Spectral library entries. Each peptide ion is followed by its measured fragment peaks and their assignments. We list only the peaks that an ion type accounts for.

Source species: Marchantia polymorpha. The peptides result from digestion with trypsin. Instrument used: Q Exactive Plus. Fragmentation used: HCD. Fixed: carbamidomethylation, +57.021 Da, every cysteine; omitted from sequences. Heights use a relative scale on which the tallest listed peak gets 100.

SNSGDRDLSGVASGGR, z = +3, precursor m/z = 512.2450
158.092, Intensität 32 [y1-NH3];
175.119, Intensität 92 [y1];
202.082, Intensität 29 [b2];
232.140, Intensität 37 [y2];
376.193, Intensität 59 [y4];
447.229, Intensität 100 [y5];
623.808, Intensität 34 [y13²⁺];
667.323, Intensität 98 [y14²⁺];
690.354, Intensität 27 [y8];
989.424, Intensität 24 [b10]
Reliability: confident

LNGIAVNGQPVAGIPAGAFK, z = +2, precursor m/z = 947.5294
120.080, Intensität 9 [imm. F];
129.102, Intensität 10 [y1-H2O];
147.113, Intensität 9 [y1];
228.133, Intensität 7 [b2];
242.149, Intensität 6 [int GIA];
285.155, Intensität 35 [b3];
356.190, Intensität 13 [int NGIA];
370.246, Intensität 8 [a4];
398.238, Intensität 6 [b4];
452.248, Intensität 9 [b5-NH3];
590.328, Intensität 100 [y6];
760.431, Intensität 12 [y8];
831.472, Intensität 17 [y9];
1027.590, Intensität 84 [y11];
1212.673, Intensität 18 [y13];
1326.712, Intensität 30 [y14];
1425.789, Intensität 12 [y15];
1496.827, Intensität 13 [y16]
Reliability: confident

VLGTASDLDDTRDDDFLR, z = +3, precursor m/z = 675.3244
120.081, Intensität 5 [imm. F];
159.076, Intensität 3 [int GT];
175.119, Intensität 10 [y1];
185.164, Intensität 68 [a2];
213.159, Intensität 22 [b2];
270.180, Intensität 4 [b3];
435.270, Intensität 15 [y3];
519.253, Intensität 24 [y8²⁺];
550.298, Intensität 6 [y4];
576.767, Intensität 12 [y9²⁺];
634.279, Intensität 4 [y10²⁺];
665.324, Intensität 3 [y5];
690.821, Intensität 17 [y11²⁺];
748.333, Intensität 5 [y12²⁺];
791.850, Intensität 22 [y13²⁺];
827.368, Intensität 23 [y14²⁺];
877.892, Intensität 8 [y15²⁺];
897.398, Intensität 14 [y16-H2O²⁺];
906.403, Intensität 100 [y16²⁺];
953.939, Intensität 4 [y17-H2O²⁺];
962.947, Intensität 15 [y17²⁺]
Reliability: confident